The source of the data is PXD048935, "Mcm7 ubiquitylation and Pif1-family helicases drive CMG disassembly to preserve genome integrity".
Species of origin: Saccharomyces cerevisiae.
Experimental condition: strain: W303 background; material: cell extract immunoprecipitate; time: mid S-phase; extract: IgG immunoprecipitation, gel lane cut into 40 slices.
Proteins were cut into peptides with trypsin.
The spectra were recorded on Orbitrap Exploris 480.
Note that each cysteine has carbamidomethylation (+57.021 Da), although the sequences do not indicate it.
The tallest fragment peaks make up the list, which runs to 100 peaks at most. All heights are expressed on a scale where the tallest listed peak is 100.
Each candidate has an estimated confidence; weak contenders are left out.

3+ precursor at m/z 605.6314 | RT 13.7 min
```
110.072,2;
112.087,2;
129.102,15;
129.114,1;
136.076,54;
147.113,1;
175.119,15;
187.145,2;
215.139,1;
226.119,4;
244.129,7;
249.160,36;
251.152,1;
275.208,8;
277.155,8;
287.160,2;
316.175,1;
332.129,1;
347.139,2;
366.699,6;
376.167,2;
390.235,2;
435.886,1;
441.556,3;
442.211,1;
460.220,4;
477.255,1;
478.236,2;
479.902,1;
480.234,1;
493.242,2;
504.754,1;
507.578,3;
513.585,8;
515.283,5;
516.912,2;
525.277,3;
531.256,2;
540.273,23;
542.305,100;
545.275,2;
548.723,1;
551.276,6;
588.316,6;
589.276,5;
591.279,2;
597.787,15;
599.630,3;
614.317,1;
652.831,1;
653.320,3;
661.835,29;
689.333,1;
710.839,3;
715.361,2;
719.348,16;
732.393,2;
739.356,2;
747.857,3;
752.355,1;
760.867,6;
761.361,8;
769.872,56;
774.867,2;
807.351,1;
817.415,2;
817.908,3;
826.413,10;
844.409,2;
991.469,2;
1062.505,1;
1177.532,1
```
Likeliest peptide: YLTDKDAFETHYRR [0.99]
Elemental formula: C81H119N23O25
Monoisotopic mass: 1813.8747 Da
Precursor mass error: -1.3 ppm
Explained intensity: 65%
Bond coverage: 10 of 13
Source protein: Cell division control protein 53 (CDC53, Q12018)
Residues: 470-483
Neutral mass: 1813.872 Da
Fragment matches: y1 175.12; y4(2+) 316.18; y5 732.39; y5(2+) 366.70; y7(2+) 504.75; y8(2+) 540.27; y9(2+) 597.79; y10(2+) 661.84; y11(2+) 719.35; y11(3+) 479.90; y12(2+) 769.87; y12(3+) 513.59; y13(2+) 826.41; y13(3+) 551.28; b2 277.16; y3-NH3 477.26; y4-NH3 614.32; y5-NH3 715.36; y6-NH3 844.41; y7-NH3 991.47; y8-NH3 1062.51; y9-NH3 1177.53; y9-NH3(2+) 589.28; y10-H2O(2+) 652.83; y10-NH3(2+) 653.32; y11-NH3(2+) 710.84; y12-H2O(2+) 760.87; y12-NH3(2+) 761.36; y13-H2O(2+) 817.42; y13-NH3(2+) 817.91; a2 249.16; precursor-H2O(3+) 599.63; internal LT-CO 187.15; internal LT 215.14; internal DK 244.13; imm(H) 110.07; imm(R-NH3) 112.09; imm(R) 129.11; imm(Y) 136.08; y11(3+) M+1 480.23